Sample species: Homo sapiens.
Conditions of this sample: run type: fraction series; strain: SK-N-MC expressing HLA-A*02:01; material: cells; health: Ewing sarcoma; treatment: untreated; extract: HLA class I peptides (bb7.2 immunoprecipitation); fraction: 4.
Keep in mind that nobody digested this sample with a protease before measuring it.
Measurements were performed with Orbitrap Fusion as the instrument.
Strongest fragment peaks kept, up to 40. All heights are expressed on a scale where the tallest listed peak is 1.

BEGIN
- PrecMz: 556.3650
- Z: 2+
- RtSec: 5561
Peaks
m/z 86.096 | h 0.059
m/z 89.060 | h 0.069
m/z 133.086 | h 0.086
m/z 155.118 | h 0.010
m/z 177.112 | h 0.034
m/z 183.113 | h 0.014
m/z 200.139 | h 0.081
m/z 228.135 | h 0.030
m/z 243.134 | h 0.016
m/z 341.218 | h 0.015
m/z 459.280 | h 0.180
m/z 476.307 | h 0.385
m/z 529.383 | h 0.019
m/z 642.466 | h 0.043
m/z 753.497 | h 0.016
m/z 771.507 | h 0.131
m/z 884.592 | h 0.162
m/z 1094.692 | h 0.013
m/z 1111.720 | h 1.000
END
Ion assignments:
m/z 86.096: Imm-L/I
m/z 200.139: a2
m/z 228.135: b2
m/z 341.218: b3
m/z 529.383: y4
m/z 642.466: y5
m/z 753.497: y6-H2O
m/z 771.507: y6
m/z 884.592: y7
m/z 1111.720: prec
Candidate: NLLELIRKL
Confidence in the match: firm
Other possibilities: none close
Chemical formula: C51H94N14O13
Calculated mass: 1110.7125 Da
Measured neutral mass: 1110.715 Da
Order not shown by the fragments: N1-L2, I6-L9